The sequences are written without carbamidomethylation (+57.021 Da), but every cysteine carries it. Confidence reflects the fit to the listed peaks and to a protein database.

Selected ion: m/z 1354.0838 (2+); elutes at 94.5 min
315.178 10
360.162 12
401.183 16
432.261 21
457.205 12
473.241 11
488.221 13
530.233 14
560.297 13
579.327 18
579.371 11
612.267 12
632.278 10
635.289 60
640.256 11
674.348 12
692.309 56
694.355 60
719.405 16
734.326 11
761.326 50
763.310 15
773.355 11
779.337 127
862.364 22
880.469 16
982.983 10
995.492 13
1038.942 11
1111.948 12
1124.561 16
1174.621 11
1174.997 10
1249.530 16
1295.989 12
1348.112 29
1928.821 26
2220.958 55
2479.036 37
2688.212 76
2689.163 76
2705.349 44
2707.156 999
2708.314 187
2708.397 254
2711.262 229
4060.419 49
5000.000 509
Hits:
  DLMQFGSPEQDDFSDDSVDFVWK, probability 0.99
Modified residues: none
Elemental formula: C120H167N27O43S
Matched intensity: 45%
Bond coverage: 11 of 22
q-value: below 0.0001
Neutral mass: 2706.153 Da
Interpreted peaks:
315.178 10 unassigned
360.162 12 b3
401.183 16 unassigned
432.261 21 y3
457.205 12 unassigned
473.241 11 unassigned
488.221 13 b4
530.233 14 unassigned
560.297 13 unassigned
579.327 18 y4
579.371 11 unassigned
612.267 12 unassigned
632.278 10 unassigned
635.289 60 b5
640.256 11 unassigned
674.348 12 unassigned
692.309 56 b6
694.355 60 y5
719.405 16 unassigned
734.326 11 unassigned
761.326 50 b7-H2O
763.310 15 unassigned
773.355 11 unassigned
779.337 127 b7
862.364 22 unassigned
880.469 16 y7
982.983 10 unassigned
995.492 13 y8
1038.942 11 unassigned
1111.948 12 unassigned
1124.561 16 unassigned
1174.621 11 unassigned
1174.997 10 unassigned
1249.530 16 unassigned
1295.989 12 unassigned
1348.112 29 unassigned
1928.821 26 y16
2220.958 55 unassigned
2479.036 37 y21
2688.212 76 unassigned
2689.163 76 unassigned
2705.349 44 unassigned
2707.156 999 parent
2708.314 187 unassigned
2708.397 254 unassigned
2711.262 229 unassigned
4060.419 49 unassigned
5000.000 509 unassigned

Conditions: Sample organism: Adineta vaga. Conditions of this sample: material: whole animal soluble protein extract. Enzyme used for proteolysis: trypsin. Measured on timsTOF Pro.